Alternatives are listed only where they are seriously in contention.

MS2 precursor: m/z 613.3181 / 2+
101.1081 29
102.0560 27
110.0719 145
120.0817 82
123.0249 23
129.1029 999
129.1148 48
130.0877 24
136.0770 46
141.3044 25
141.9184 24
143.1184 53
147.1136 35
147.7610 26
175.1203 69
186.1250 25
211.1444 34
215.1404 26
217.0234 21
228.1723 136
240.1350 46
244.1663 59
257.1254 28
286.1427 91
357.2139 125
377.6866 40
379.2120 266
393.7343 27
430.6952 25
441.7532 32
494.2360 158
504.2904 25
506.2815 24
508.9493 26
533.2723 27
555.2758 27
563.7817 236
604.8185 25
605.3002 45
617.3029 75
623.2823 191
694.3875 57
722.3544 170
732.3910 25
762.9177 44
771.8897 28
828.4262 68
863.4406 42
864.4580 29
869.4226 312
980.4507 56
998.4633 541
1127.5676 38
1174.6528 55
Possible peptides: {"VKEFVEN(+0.98)GFR": 0.99}
Mods: deamidation on N7
Formula: C56H84N14O17
Monoisotopic mass: 1224.6139 Da
Precursor error: +6.3 ppm
Explained intensity: 52%
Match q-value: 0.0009
Measured neutral mass: 1224.622 Da
What each peak is: 998.4633 y8, 869.4226 y7, 379.2120 y3, 563.7817 y9^2, 623.2823 y5, 722.3544 y6, 494.2360 y4, 228.1723 b2, 357.2139 b3, 120.0817 F immonium, 175.1203 y1, 980.4507 y8-H2O, 129.1148 R immonium, 211.1444 b2-NH3, 101.1081 K immonium, 555.2758 y9-NH3^2, 102.0560 E immonium, 732.3910 b6, 504.2904 b4

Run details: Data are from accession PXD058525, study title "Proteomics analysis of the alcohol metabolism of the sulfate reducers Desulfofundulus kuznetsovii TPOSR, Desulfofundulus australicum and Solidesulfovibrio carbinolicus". The digesting enzyme was trypsin. Instrument = Orbitrap Exploris 480; fragmentation = HCD.